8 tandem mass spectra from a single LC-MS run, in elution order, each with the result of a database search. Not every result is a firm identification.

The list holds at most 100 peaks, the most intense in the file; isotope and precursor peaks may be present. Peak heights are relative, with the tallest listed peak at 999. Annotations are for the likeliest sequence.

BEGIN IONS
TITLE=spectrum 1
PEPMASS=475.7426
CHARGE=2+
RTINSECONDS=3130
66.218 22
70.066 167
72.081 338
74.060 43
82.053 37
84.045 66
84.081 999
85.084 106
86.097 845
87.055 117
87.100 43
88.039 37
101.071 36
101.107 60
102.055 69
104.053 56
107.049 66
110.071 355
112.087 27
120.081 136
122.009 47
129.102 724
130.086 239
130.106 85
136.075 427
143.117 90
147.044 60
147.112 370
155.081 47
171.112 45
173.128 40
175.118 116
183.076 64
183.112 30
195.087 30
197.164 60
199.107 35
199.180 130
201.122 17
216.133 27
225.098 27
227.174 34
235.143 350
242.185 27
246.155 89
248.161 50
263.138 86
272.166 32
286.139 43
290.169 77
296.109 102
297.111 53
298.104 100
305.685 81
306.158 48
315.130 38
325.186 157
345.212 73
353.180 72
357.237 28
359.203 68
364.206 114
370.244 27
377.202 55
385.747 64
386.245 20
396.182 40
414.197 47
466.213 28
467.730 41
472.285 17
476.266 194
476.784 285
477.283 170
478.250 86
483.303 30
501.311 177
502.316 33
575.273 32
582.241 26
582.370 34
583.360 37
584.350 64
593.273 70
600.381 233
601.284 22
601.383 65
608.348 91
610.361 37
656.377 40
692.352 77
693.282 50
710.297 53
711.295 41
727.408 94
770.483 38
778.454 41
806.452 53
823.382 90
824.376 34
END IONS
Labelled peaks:
y1 147.112
y2 296.109
y4 466.213
b2 242.185
b3 370.244
y1-H2O 129.102
y1-NH3 130.086
y4-NH3++ 225.098
a1 101.107
int DAV 286.139
int QDA 315.130
int QDAV 414.197
immonium V 72.081
immonium Q-NH3 84.045
immonium K-NH3 84.081
immonium L/I 86.097
immonium D 88.039
immonium Q 101.071
immonium K-NH3 isotope 85.084
immonium L/I isotope 87.100
y1-H2O isotope 130.106
Possible identities:
1. KLQDAVC[Methylthio]K (0.99)
Chemical formula: C39H71N11O12S2
Calculated monoisotopic mass: 949.4725 Da
Protein: Long-chain-fatty-acid--CoA ligase 4 (FAA4, P47912)
Species: Saccharomyces cerevisiae

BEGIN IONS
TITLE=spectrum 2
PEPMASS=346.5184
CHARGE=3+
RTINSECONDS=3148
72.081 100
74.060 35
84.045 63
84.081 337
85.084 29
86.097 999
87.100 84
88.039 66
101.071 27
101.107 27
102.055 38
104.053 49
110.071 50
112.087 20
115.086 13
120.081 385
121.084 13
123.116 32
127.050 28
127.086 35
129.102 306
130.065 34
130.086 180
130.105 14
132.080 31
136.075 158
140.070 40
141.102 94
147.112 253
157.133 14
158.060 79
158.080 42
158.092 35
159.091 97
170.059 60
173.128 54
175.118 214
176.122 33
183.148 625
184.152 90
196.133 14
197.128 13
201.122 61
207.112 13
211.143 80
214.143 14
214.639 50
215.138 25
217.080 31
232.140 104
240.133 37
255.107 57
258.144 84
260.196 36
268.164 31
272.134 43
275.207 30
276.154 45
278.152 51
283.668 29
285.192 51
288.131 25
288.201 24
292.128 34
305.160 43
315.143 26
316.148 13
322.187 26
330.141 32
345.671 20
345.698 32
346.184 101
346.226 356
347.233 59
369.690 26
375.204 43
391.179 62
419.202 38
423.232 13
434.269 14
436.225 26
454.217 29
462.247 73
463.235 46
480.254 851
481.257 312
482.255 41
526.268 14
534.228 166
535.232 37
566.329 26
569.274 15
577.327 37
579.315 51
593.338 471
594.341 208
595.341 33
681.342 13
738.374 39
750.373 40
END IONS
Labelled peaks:
y1 147.112
y1++ 74.060
y2 275.207
y4 566.329
y4++ 283.668
y6 738.374
y6++ 369.690
y1-H2O 129.102
y1-NH3 130.086
y7-NH3++ 454.217
immonium Q-NH3 84.045
immonium K-NH3 84.081
immonium L/I 86.097
immonium D 88.039
immonium Q 101.071
immonium K 101.107
immonium Y 136.075
immonium W 159.091
immonium K-NH3 isotope 85.084
immonium L/I isotope 87.100
y1-H2O isotope 130.105
Possible identities:
1. LWGDYQKK (0.85)
2. something else (0.15)
Chemical formula: C49H72N12O13
Calculated monoisotopic mass: 1036.5342 Da
Protein: Very-long-chain enoyl-CoA reductase (TSC13, Q99190)
Species: Saccharomyces cerevisiae

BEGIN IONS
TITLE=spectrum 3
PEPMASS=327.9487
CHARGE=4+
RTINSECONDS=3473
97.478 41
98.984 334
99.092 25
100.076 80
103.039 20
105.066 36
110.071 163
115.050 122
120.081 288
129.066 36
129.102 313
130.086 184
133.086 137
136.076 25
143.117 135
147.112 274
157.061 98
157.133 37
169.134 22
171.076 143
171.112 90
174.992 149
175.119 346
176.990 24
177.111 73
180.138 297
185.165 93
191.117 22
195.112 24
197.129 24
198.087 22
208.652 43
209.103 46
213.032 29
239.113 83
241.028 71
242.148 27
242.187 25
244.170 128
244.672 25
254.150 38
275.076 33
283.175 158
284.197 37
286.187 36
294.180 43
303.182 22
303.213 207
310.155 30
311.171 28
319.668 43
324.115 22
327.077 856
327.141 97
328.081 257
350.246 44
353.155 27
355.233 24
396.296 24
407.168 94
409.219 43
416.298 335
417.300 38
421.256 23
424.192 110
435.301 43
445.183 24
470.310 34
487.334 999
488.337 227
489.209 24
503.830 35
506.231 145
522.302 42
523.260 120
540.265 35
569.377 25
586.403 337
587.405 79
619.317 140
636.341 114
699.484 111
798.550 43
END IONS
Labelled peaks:
y1 175.119
y2 303.213
y3 416.298
y3++ 208.652
y4 487.334
y4++ 244.170
y5 586.403
y6 699.484
y6++ 350.246
y7 798.550
y8++ 435.301
y9++ 503.830
y2-NH3 286.187
y4-NH3 470.310
y5-NH3 569.377
int AVL 284.197
int NTH 353.155
int THAV 409.219
int HAVL 421.256
int NTHA 424.192
immonium H 110.071
y4++ isotope 244.672
y3 isotope 417.300
y4 isotope 488.337
y5 isotope 587.405
Possible identities:
1. SNTHAVLVALKR (0.99)
Chemical formula: C57H101N19O16
Calculated monoisotopic mass: 1307.7674 Da
Protein: Proteasome subunit alpha type-6 (PRE5, P40302)
Species: Saccharomyces cerevisiae

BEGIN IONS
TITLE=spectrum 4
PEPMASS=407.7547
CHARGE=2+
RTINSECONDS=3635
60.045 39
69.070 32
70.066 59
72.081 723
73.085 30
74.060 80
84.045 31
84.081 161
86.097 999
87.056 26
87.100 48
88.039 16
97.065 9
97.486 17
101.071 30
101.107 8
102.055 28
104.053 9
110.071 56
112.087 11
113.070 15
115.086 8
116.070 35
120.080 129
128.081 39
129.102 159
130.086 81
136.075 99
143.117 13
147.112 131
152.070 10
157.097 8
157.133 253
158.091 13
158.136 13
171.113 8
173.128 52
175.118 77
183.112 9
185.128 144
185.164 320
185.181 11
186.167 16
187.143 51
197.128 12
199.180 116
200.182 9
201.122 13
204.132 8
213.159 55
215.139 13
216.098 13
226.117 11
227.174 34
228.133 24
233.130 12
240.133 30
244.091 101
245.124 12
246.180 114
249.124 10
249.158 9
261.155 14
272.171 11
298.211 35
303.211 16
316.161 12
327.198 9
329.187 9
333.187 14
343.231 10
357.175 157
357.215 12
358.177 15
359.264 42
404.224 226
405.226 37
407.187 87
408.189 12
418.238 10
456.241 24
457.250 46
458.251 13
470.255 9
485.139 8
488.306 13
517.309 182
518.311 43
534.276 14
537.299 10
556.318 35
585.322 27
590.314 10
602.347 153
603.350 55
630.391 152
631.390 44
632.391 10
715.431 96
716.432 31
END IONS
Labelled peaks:
y1 147.112
y2 246.180
y3 359.264
y4 488.306
y5 602.347
y6 715.431
b2 213.159
b3 327.198
b4 456.241
y1-H2O 129.102
y1-NH3 130.086
y5-NH3 585.322
a2 185.164
int NE-CO 216.098
int LN 228.133
int NE 244.091
int LNE 357.175
int LNEI 470.255
immonium V 72.081
immonium E-H2O 84.045
immonium K-NH3 84.081
immonium L/I 86.097
immonium N 87.056
immonium K 101.107
immonium E 102.055
immonium V isotope 73.085
immonium L/I isotope 87.100
a2 isotope 186.167
int LNE isotope 358.177
y5 isotope 603.350
y6 isotope 716.432
Possible identities:
1. VLNEIVK (0.99)
Chemical formula: C37H67N9O11
Calculated monoisotopic mass: 813.4960 Da
Protein: Cell morphogenesis protein PAG1 (TAO3, P40468)
Species: Saccharomyces cerevisiae

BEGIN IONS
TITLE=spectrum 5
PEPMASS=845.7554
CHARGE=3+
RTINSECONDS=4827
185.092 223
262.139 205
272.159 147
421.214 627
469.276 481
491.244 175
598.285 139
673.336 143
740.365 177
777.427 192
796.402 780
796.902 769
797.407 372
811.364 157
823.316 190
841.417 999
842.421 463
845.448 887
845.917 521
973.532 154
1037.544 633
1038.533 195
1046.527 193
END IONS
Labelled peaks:
y4 469.276
y6 673.336
y8 841.417
y8++ 421.214
y10 1037.544
b11++ 598.285
y8-CH4SO 777.427
y8 isotope 842.421
Possible identities:
1. NSISQHDLSNVTTTPVPAGM[Oxidation]PPQK (0.60)
2. something else (0.40)

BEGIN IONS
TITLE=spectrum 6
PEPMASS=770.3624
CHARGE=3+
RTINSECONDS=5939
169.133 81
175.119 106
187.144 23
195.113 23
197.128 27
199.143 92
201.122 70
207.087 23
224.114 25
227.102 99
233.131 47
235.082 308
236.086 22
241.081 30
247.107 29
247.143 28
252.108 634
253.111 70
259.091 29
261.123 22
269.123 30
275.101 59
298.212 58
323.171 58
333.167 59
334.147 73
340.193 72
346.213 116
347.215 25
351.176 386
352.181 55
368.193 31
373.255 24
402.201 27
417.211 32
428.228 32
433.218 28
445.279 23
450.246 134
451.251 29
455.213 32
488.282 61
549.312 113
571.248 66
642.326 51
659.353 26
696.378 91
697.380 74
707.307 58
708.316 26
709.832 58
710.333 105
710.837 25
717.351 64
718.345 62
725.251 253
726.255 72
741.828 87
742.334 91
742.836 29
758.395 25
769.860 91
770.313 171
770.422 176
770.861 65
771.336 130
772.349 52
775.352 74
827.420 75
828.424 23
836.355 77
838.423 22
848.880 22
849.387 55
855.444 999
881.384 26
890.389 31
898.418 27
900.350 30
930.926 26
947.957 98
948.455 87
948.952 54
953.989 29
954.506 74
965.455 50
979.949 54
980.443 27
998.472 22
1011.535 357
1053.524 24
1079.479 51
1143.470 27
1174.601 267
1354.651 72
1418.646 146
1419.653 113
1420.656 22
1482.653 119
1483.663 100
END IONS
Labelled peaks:
y1 175.119
y8 900.350
y10 1143.470
y13 1482.653
y13++ 741.828
y17++ 979.949
b2 252.108
b3 351.176
b4 450.246
b5 549.312
b6 696.378
b7 827.420
b9 1053.524
y7-CH4SO 707.307
y8-CH4SO 836.355
y10-CH4SO 1079.479
y13-CH4SO 1418.646
y13-CH4SO++ 709.832
y17-CH4SO++ 947.957
b2-NH3 235.082
b3-H2O 333.167
b3-NH3 334.147
b4-NH3 433.218
a2 224.114
int VVV 298.212
int VVF 346.213
int VVVF 445.279
int PEID 455.213
b2-NH3 isotope 236.086
b2 isotope 253.111
int VVF isotope 347.215
b3 isotope 352.181
b4 isotope 451.251
b6 isotope 697.380
y7-CH4SO isotope 708.316
y13++ isotope 742.334
y13++ 2nd isotope 742.836
b7 isotope 828.424
y17-CH4SO++ isotope 948.455
y17-CH4SO++ 2nd isotope 948.952
y17++ isotope 980.443
y13-CH4SO isotope 1419.653
y13-CH4SO 2nd isotope 1420.656
y13 isotope 1483.663
Possible identities:
1. NHVVVFMPEIDKETM[Oxidation]GGSM[Oxidation]R (0.99)
Chemical formula: C97H157N27O32S3
Calculated monoisotopic mass: 2308.0650 Da
Protein: CTP synthase 1 (URA7, P28274)
Species: Saccharomyces cerevisiae

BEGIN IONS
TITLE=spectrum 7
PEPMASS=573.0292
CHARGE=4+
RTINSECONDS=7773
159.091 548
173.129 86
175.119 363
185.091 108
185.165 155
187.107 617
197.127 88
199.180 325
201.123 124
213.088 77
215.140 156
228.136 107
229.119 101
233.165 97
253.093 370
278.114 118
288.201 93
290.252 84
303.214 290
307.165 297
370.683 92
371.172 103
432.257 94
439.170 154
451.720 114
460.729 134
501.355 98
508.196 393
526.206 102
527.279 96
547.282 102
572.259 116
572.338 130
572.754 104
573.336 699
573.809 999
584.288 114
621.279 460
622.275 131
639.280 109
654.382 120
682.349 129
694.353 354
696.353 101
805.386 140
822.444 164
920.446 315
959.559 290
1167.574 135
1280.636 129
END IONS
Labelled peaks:
y1 175.119
y2 303.214
y3 432.257
y4 547.282
y5 694.353
y6 822.444
y9 1167.574
y9++ 584.288
y10 1280.636
b2 253.093
b3 439.170
b4 526.206
b5 639.280
b4-H2O 508.196
b5-H2O 621.279
int SI-CO 173.129
int PS 185.091
int SI 201.123
int ID 229.119
int PSW 371.172
immonium W 159.091
Possible identities:
1. DHWSIPSWIDTEKFDEKR (0.99)
Chemical formula: C104H149N27O32
Calculated monoisotopic mass: 2288.0862 Da
Protein: Probable mannosyltransferase KTR3 (KTR3, P38130)
Species: Saccharomyces cerevisiae

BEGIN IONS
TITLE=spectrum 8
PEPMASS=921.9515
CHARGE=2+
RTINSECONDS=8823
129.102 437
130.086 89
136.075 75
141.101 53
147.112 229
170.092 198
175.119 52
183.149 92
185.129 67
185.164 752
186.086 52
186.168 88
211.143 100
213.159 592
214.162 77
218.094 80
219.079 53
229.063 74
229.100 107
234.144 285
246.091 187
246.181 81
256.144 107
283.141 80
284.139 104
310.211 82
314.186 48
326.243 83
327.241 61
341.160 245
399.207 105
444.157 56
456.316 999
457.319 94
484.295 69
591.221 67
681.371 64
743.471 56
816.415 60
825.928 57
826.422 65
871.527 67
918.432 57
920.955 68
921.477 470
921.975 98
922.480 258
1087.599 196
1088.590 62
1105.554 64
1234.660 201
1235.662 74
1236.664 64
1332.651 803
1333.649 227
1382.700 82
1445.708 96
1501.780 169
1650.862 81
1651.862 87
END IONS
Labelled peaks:
y1 147.112
y2 246.181
y4 456.316
y7 743.471
y8 871.527
y10 1087.599
y11 1234.660
b2 246.091
y1-H2O 129.102
y1-NH3 130.086
b2-NH3 229.063
b4-H2O 444.157
b5-H2O 591.221
a2 218.094
int PLV 310.211
y4 isotope 457.319
y11 isotope 1235.662
y11 2nd isotope 1236.664
Possible identities:
1. NMDTFFTDQSSIPLVK (0.99)
Chemical formula: C82H127N19O27S
Calculated monoisotopic mass: 1841.8870 Da
Protein: Nucleoporin NUP159 (NUP159, P40477)
Species: Saccharomyces cerevisiae

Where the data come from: Sample species: Saccharomyces cerevisiae. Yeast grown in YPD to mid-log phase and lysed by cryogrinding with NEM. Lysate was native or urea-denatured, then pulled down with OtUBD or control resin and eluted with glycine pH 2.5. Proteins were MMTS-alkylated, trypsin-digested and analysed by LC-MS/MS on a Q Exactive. Recorded for this sample: material: whole cell lysate, affinity pulldown eluate; medium: YPD; time: mid-exponential phase. Enzymatic digestion was performed using trypsin. Instrument: Q Exactive.